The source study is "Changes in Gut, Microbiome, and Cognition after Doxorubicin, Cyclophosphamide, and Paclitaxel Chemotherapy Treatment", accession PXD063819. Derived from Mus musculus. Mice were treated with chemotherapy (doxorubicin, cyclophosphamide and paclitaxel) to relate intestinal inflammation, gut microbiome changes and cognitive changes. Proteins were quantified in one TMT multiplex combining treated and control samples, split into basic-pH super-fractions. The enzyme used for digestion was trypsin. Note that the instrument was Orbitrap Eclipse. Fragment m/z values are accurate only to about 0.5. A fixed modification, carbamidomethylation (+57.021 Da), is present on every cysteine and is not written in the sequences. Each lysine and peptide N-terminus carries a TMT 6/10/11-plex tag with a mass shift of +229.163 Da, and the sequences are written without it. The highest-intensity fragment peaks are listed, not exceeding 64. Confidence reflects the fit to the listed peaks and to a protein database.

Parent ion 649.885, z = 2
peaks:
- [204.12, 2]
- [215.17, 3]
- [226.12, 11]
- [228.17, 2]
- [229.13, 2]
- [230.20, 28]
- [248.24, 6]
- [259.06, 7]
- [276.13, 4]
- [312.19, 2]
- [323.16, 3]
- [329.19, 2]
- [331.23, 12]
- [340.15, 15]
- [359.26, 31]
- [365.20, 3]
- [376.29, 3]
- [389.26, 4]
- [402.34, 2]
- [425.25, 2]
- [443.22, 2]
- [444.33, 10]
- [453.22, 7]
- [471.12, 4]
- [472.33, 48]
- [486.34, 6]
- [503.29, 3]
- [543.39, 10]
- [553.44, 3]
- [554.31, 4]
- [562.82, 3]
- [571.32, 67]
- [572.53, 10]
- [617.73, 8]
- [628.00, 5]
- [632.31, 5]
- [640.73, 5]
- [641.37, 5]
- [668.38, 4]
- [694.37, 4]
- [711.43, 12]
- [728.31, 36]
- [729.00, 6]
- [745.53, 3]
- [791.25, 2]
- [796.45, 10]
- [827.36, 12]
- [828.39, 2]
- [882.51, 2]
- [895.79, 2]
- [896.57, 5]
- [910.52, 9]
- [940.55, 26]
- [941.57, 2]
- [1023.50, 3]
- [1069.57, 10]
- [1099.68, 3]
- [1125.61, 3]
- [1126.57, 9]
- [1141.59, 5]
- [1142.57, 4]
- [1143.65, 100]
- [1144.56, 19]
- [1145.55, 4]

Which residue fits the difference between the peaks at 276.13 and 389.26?
That is a gap of 113.13, so it matches leucine or isoleucine (L/I) (residue mass 113.08).

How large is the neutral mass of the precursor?
It is 1297.755 Da, since (m/z − 1.00728) × 2 gives that value.

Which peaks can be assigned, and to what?
276.13	y2
389.26	y3
503.29	y4
728.31	y6
827.36	y7
940.55	y8
359.26	b1
472.33	b2
571.32	b3
668.38	b4
796.45	b5
910.52	b6
1023.50	b7
259.06	y2-NH3
486.34	y4-NH3
711.43	y6-NH3
553.44	b3-H2O
331.23	a1
444.33	a2
543.39	a3
882.51	a6
828.39	y7 13C
941.57	y8 13C

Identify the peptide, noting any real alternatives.
* ELVPQNLTR: confident

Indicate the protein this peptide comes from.
Unconventional myosin-VIIb (Myo7b, Q99MZ6), residues 1956 to 1964.